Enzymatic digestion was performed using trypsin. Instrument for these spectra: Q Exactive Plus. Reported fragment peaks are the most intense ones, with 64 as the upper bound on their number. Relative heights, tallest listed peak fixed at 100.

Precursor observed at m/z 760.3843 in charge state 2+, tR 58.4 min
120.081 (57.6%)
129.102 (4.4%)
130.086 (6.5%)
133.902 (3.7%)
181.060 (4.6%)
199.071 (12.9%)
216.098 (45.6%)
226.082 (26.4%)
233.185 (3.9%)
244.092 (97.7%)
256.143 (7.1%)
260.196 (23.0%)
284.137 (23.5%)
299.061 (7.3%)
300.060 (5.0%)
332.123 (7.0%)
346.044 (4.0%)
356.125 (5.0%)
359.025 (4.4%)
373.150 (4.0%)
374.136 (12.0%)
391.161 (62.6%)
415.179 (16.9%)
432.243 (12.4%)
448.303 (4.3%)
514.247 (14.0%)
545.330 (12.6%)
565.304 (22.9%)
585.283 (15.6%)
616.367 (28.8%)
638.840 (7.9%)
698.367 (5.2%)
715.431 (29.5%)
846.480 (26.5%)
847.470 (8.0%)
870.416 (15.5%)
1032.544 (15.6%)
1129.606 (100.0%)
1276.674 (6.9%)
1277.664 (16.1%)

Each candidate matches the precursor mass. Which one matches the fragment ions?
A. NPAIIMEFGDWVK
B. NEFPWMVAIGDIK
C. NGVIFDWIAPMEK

B, sequence NEFPWMVAIGDIK. A count of matched b and y ions gives 0 for A, 13 for B and 0 for C.

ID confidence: 0.99
Marked peaks:
- 120.08: immonium F
- 129.10: y1-18
- 130.09: y1-17
- 216.10: a2
- 226.08: b2-18
- 244.09: b2
- 256.14: internal-PW-28
- 260.20: y2
- 284.14: internal-PW
- 373.15: b3-18
- 374.14: b3-17
- 391.16: b3
- 415.18: internal-PWM
- 432.24: y4
- 514.25: internal-PWMV
- 545.33: y5
- 565.30: y10^2
- 585.28: internal-PWMVA
- 616.37: y6
- 638.84: y11^2
- 698.37: internal-PWMVAI
- 715.43: y7
- 846.48: y8
- 1032.54: y9
- 1129.61: y10
- 1276.67: y11